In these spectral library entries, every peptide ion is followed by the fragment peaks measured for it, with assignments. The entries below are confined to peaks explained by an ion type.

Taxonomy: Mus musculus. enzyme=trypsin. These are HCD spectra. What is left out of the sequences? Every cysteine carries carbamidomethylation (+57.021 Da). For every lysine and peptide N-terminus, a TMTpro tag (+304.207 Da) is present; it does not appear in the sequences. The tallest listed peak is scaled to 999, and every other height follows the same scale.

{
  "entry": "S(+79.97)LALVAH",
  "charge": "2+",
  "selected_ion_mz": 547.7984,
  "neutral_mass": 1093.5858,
  "peaks": [[156.077, 999, "y1"], [671.439, 658, "b4-H3PO4"], [110.071, 655, "imm H"], [558.356, 564, "b3-H3PO4"], [227.113, 404, "y2"], [770.507, 309, "b5-H3PO4"], [656.332, 308, "b3"], [769.416, 258, "b4"], [487.319, 195, "b2-H3PO4"], [305.214, 175, "whole tag"], [209.103, 138, "y2-H2O"], [841.544, 120, "b6-H3PO4"]]
}
Estimated probability: 0.99

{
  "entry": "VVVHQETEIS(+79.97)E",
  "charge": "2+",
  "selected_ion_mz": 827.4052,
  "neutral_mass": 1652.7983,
  "peaks": [[602.418, 999, "b3"], [498.792, 758, "b6^2+"], [434.271, 673, "b5^2+"], [503.350, 615, "b2"], [540.310, 607, "b7-H2O^2+"], [739.476, 425, "b4"], [404.282, 382, "b1"], [613.837, 342, "b8^2+"], [330.165, 294, "y3-H3PO4"], [549.316, 265, "b7^2+"], [110.071, 238, "imm H"], [778.416, 237, "precursor-H3PO4^2+"], [604.831, 205, "b8-H2O^2+"], [711.481, 150, "a4"], [266.124, 126, "internal HQ"], [954.413, 106, "y8-H3PO4"], [704.890, 96, "b10-H3PO4^2+"], [305.214, 94, "whole tag"], [867.533, 93, "b5"], [376.287, 85, "a1"], [605.324, 80, "b8-NH3^2+"], [217.081, 80, "y2-H3PO4"], [996.575, 65, "b6"], [231.097, 62, "internal ET"], [574.422, 61, "a3"], [258.108, 54, "internal QE"], [560.256, 52, "y5-H3PO4"], [496.214, 46, "internal HQET"], [213.087, 46, "internal ET-H2O"], [395.166, 45, "internal HQE"], [490.279, 45, "b6-NH3^2+"], [459.208, 43, "y4-H3PO4"], [839.538, 42, "a5"]]
}
Estimated probability: 0.95

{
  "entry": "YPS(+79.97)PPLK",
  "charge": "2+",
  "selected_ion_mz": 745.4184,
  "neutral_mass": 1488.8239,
  "peaks": [[468.277, 999, "b1"], [758.508, 868, "y4"], [440.282, 441, "a1"], [634.351, 416, "b3-H3PO4"], [661.455, 353, "y3"], [696.430, 300, "precursor-H3PO4^2+"], [451.319, 282, "y1"], [924.582, 280, "y6-H3PO4"], [305.214, 237, "whole tag"], [564.403, 74, "y2"], [379.758, 70, "y4^2+"], [827.529, 58, "y5-H3PO4"], [740.498, 35, "y4-H2O"], [1022.558, 22, "y6"], [565.329, 18, "b2"]]
}
Estimated probability: 0.99